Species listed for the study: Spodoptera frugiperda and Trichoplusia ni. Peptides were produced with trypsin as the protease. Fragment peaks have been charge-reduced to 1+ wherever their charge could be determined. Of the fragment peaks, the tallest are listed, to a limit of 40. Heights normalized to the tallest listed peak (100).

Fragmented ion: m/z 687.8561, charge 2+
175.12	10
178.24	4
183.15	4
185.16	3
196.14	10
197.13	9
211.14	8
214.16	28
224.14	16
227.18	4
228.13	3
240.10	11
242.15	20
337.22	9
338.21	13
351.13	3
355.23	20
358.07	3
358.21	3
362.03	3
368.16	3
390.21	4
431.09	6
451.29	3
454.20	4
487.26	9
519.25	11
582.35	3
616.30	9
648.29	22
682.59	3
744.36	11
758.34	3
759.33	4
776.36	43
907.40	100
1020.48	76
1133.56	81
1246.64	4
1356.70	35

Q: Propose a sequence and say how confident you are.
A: QLLLMQEENTR [0.99]

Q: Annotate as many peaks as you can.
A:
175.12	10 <y1>
178.24	4 <n/a>
183.15	4 <n/a>
185.16	3 <n/a>
196.14	10 <n/a>
197.13	9 <n/a>
211.14	8 <n/a>
214.16	28 <a2>
224.14	16 <b2-H2O>
227.18	4 <internal-LL>
228.13	3 <n/a>
240.10	11 <n/a>
242.15	20 <b2>
337.22	9 <b3-H2O>
338.21	13 <b3-NH3>
351.13	3 <n/a>
355.23	20 <b3>
358.07	3 <n/a>
358.21	3 <internal-LLM>
362.03	3 <n/a>
368.16	3 <n/a>
390.21	4 <y3>
431.09	6 <n/a>
451.29	3 <b4-NH3>
454.20	4 <y7++>
487.26	9 <n/a>
519.25	11 <y4>
582.35	3 <n/a>
616.30	9 <n/a>
648.29	22 <y5>
682.59	3 <n/a>
744.36	11 <n/a>
758.34	3 <y6-H2O>
759.33	4 <y6-NH3>
776.36	43 <y6>
907.40	100 <y7>
1020.48	76 <y8>
1133.56	81 <y9>
1246.64	4 <y10>
1356.70	35 <n/a>

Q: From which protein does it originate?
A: Syntaxin-16 isoform X1 (LOC118277374, A0A9R0DGK2, Spodoptera frugiperda), residues 239 to 249; number of other genes with the same peptide: 2.

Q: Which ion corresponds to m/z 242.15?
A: Identity of m/z 242.15: b2 - the first 2 residues (QL), charge 1+.

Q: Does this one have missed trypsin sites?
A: The peptide contains none.

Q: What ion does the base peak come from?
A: m/z 907.40 is due to y7, that is, the last 7 residues (MQEENTR), charge 1+.